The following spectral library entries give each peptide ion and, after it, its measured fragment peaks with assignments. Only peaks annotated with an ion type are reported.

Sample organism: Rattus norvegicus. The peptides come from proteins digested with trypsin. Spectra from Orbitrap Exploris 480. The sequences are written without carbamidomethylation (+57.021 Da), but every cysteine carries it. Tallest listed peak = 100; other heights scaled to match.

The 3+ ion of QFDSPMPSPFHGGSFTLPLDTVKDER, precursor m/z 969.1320
120.081 17 Imm-F
175.072 5 DS-28 internal
175.119 15 y1
183.149 7 LP-28 internal
201.106 5 PM-28 internal
203.066 3 DS internal
211.144 4 LP internal
229.101 4 PM internal
248.139 22 a2
259.108 11 b2-17
276.134 9 b2
304.161 43 y2
326.172 4 PLD internal
373.150 9 b3-18
374.134 8 b3-17
391.161 7 b3
419.188 4 y3
460.183 7 b4-18
461.163 8 b4-17
478.193 6 b4
547.286 5 y4
558.220 7 b5-17
688.273 4 b6-18
747.400 19 y6
862.426 15 y7
963.130 5 parent-18^3+
975.512 7 y8
1072.563 100 y9
1185.648 7 y10
1286.702 9 y11
1577.824 5 y14
1634.834 11 y15
1703.707 7 b16-17
1771.895 12 y16
2016.022 10 y18
2103.047 4 y19
2200.104 23 y20
2428.200 12 y22
2515.225 9 y23
2630.254 8 y24
Match probability: 0.99